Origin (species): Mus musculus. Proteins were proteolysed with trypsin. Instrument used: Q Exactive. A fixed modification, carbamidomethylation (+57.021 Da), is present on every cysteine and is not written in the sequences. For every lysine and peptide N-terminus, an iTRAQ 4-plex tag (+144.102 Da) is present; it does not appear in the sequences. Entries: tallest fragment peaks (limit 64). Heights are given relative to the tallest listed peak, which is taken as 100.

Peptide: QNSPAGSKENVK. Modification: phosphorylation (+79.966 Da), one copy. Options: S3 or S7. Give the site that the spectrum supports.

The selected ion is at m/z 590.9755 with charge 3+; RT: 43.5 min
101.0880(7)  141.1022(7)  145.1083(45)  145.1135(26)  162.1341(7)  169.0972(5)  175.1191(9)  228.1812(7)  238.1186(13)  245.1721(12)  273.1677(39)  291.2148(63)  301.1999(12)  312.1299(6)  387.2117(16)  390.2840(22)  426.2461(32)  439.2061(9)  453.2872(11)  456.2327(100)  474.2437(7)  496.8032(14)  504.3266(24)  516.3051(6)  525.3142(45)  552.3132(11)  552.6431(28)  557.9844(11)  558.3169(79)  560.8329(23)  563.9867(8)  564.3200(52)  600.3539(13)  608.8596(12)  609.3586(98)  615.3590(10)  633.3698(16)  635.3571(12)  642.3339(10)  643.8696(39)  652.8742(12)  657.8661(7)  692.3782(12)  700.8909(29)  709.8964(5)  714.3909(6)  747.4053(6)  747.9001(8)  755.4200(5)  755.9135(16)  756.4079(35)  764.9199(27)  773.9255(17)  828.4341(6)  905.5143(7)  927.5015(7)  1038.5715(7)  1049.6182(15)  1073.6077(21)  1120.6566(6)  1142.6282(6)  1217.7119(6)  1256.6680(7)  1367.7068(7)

On the basis of y7++ at 525.3142, y8++ at 560.8329 and y9++ at 609.3586, the site that fits is S3, not S7. S3 carries the modification: QNS(ph)PAGSKENVK.

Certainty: 99%
Marked peaks: 141.10 is PA-CO internal, 145.11 is cleaved tag, 169.10 is PA internal, 245.17 is a1, 273.17 is b1, 291.21 is y1, 387.21 is b2, 390.28 is y2, 453.29 is y5++, 456.23 is b3-H3PO4, 496.80 is y6++, 504.33 is y3, 516.31 is y7-H2O++, 525.31 is y7++, 558.32 is parent-H3PO4+++, 560.83 is y8++, 600.35 is y9-H2O++, 609.36 is y9++, 615.36 is y4-H2O, 633.37 is y4, 642.33 is b10-H3PO4++, 643.87 is y10-H3PO4++, 700.89 is y11-H3PO4++, 714.39 is PAGSKE internal, 1049.62 is y7, 1120.66 is y8, 1217.71 is y9